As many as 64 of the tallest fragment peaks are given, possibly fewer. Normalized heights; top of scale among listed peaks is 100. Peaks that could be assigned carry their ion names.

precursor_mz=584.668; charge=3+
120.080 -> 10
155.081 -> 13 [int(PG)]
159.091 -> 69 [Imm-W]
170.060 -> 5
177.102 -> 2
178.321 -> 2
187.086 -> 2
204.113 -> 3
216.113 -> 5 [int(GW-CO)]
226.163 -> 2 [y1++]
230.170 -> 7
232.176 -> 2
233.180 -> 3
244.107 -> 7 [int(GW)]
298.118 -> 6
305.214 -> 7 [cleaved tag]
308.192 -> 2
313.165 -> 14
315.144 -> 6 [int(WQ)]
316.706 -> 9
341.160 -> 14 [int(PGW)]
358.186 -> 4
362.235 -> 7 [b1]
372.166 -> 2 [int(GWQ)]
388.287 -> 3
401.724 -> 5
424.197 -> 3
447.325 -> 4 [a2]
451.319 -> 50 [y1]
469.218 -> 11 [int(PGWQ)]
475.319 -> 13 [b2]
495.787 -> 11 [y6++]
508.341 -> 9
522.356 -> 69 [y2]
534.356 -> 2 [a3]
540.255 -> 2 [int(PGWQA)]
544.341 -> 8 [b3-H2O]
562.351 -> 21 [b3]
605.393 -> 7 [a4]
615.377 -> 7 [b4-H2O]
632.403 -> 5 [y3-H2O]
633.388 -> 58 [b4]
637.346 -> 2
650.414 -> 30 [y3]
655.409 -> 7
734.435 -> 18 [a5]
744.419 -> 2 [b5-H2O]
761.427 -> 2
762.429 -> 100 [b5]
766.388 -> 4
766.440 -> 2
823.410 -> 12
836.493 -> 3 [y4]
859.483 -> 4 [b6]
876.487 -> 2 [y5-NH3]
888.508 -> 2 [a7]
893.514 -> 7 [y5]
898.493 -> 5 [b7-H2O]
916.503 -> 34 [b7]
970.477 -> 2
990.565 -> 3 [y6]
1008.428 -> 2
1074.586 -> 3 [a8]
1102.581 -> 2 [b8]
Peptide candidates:
  (+304.21)-GLSAEPGWQAK(+304.21) - 0.99
Modifications: a TMTpro tag on the N-terminus and a TMTpro tag on K11
Chemical formula: C67[13C]14H128N16[15N]4O22
Calculated monoisotopic mass: 1750.9863 Da
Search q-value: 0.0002
Protein's organism: Homo sapiens
Precursor neutral mass: 1750.982 Da
Stretches of unproven order: none

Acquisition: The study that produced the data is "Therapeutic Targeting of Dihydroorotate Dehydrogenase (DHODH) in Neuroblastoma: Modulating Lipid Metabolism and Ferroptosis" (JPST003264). Species of origin: Homo sapiens. Experimental condition: strain: SK-N-BE(2)C; material: cells; medium: DMEM with 10% fetal bovine serum; mixed conditions: Regorafenib vs DMSO vehicle, DHODH shRNA knockdown vs LacZ control; fraction: fraction 7. Proteins were subjected to digestion with trypsin. The mass spectrometer used was Orbitrap Fusion Lumos, with HCD as the fragmentation method.